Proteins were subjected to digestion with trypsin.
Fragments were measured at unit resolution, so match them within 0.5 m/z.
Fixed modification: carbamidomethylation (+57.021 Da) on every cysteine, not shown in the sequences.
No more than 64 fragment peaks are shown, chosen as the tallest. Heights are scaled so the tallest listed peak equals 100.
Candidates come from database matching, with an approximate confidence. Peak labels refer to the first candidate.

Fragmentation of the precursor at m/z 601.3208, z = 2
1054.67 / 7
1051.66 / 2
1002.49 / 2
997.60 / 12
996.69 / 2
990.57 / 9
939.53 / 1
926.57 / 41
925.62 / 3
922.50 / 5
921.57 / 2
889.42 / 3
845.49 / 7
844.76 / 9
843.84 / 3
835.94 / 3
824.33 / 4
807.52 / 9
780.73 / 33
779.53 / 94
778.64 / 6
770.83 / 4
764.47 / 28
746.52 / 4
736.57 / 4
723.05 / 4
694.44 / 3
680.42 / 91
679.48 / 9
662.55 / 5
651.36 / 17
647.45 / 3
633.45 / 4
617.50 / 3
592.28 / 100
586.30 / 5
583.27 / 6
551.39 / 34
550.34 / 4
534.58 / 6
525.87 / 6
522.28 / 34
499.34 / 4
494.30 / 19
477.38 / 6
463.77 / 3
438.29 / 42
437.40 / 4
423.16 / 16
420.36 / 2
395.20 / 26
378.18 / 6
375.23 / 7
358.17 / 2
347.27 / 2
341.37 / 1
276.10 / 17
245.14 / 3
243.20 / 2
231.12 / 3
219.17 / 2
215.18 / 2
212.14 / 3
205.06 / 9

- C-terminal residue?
  Lysine (K).

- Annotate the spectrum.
  212.14 y2 +GK[Label:13C(6)15N(2)] | 438.29 y4 +PE | 551.39 y5 +L | 680.42 y6 +E | 779.53 y7 +V | 926.57 y8 +F | 463.77 y8(2+) | 997.60 y9 +A | 499.34 y9(2+) | 1054.67 y10 +G | 205.06 b2 +FG | 276.10 b3 +A | 423.16 b4 +F | 522.28 b5 +V | 651.36 b6 +E | 764.47 b7 +L | 990.57 b9 +PE | 420.36 y4-H2O | 633.45 b6-H2O | 746.52 b7-H2O | 395.20 a4 | 494.30 a5 | 592.28 parent-H2O(2+)

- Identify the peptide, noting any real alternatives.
  FGAFVELPEGK[Label:13C(6)15N(2)]
Match probability: 99%
Other possibilities: -

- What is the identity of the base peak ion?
  The ion parent-H2O(2+) gives the peak at m/z 592.28; it corresponds to the whole peptide after loss of water.